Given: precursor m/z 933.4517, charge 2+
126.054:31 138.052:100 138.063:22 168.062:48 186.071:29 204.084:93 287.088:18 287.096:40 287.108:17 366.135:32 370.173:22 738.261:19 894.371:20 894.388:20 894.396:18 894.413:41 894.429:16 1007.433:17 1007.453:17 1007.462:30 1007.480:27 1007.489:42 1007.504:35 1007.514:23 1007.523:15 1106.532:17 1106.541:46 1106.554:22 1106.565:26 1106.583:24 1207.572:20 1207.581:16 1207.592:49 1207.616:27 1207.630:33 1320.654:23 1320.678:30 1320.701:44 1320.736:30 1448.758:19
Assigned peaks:
y9 894.39
y10 1007.48
y11 1106.54
y12 1207.59
y13 1320.68
y14 1448.76
b3 287.10
Interpretation: DGNMQLTVLTDRSQGGSS (confidence 90%)
Formula: C73H124N24O31S
Bonds covered: 7 of 17
Source protein: Lysosomal alpha-mannosidase (MAN2B1, O00754)
Neutral mass: 1864.889 Da
Residues whose order the peaks leave open: D1-N3, T10-S18

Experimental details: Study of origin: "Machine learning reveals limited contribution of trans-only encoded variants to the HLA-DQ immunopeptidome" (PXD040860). Sample from Homo sapiens. Sample details: run type: fraction series; strain: IHW09060; material: HLA-homozygous B lymphoblastoid cells; medium: RPMI with 15% fetal bovine serum and sodium pyruvate; extract: HLA-DQ-bound peptides (SPVL3 antibody affinity eluate); fraction: RP-HPLC fraction 20. The spectra come from peptides that were not subjected to protease digestion. Spectra were acquired on TripleTOF 5600.